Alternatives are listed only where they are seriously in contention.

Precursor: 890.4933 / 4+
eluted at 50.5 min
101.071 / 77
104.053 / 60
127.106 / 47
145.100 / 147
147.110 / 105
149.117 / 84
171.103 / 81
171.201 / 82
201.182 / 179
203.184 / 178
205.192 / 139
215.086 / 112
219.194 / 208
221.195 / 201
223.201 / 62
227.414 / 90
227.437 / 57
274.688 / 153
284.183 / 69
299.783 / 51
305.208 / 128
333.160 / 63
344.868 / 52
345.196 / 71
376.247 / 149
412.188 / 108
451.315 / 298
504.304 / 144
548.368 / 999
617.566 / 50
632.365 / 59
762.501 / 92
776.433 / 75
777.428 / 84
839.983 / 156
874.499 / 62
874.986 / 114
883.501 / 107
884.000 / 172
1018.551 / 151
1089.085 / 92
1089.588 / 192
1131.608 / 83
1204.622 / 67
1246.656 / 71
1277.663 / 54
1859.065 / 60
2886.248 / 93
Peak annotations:
  451.315 y1
  548.368 y2
  274.688 y2(2+)
  762.501 y4
  376.247 b1
  504.304 b2
  632.365 b3
  776.433 b5
  1018.551 b7
  1246.656 b9
  839.983 b10(2+)
  883.501 b11(2+)
  1089.085 b15(2+)
  874.499 b11-H2O(2+)
  874.986 b11-NH3(2+)
  1204.622 b17-NH3(2+)
  101.071 imm(Q)
  104.053 imm(M)
  884.000 b11(2+) M+1
  1089.588 b15(2+) M+1
Rank 1: [+304.2054]-AQQGSLEIDK[+304.2054]SPEGQFTQLMTLPK[+304.2054] [confident, 99%]
Modified residues: an iTRAQ 8-plex tag on the N-terminus, an iTRAQ 8-plex tag on K10 and an iTRAQ 8-plex tag on K24
Formula: C136[13C]21H260N39[15N]3O48S
Calculated mass: 3557.9531 Da
Bond coverage: 12 of 23
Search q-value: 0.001
Residues whose order the peaks leave open: G4-S5, L6-E7, I8-D9, P12-Q15, F16-M20, T21-L22

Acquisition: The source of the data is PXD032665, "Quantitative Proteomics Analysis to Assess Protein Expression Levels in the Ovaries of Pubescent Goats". This one is from Capra hircus. Sample details: strain: Anhui white goat; material: ovary; itraq mix: prepubertal and pubertal ovaries. Digestion: trypsin. The instrument was Q Exactive HF.